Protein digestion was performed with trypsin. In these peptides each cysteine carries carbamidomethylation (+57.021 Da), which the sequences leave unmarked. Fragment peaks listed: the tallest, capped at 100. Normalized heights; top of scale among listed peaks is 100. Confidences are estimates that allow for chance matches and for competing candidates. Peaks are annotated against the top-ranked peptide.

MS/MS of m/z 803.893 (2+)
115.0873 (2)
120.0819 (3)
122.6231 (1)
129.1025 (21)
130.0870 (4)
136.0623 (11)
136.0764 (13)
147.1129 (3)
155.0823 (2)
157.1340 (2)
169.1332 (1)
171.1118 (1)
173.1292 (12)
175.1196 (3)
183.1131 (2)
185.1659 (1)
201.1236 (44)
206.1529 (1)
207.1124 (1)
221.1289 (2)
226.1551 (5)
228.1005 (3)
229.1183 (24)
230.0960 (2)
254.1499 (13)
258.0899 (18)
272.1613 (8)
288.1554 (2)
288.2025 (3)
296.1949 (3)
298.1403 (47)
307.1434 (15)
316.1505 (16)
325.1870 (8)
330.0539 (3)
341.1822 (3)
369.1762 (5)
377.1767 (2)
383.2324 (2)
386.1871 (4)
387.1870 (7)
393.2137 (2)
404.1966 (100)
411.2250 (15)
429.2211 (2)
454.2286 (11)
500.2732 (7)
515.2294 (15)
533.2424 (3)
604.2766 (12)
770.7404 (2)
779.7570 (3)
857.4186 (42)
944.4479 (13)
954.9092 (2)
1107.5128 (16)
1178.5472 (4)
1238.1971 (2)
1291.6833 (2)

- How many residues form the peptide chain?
  Number of residues: 15.

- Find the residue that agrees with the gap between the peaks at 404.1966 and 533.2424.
  Gap of 129.0458 observed, consistent with residue mass 129.0426 for glutamate (E).

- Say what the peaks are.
  y1+ +K (147.1129), y2+ +C (307.1434), y3+ +P (404.1966), y4+ +E (533.2424), y5+ +A (604.2766), y8+ +PGV (857.4186), y9+ +S (944.4479), y10+ +Y (1107.5128), y11+ +A (1178.5472), b2+ +DL (229.1183), b3+ +S (316.1505), b5+ +LA (500.2732), y1-H2O+ (129.1025), y1-NH3+ (130.0870), y3-H2O+ (386.1871), y4-H2O+ (515.2294), b3-H2O+ (298.1403), b4-H2O+ (411.2250), a2+ (201.1236), a3+ (288.1554), int(PG) (155.0823), int(VA) (171.1118), int(PC-CO) (230.0960), int(PGV) (254.1499), int(PC) (258.0899), int(SLA) (272.1613), int(PGVA) (325.1870), int(SPGV) (341.1822), int(PGVAE) (454.2286), imm Y (136.0764)

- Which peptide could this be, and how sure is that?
  - DLSLAYSPGVAEPCK (prob. 99%)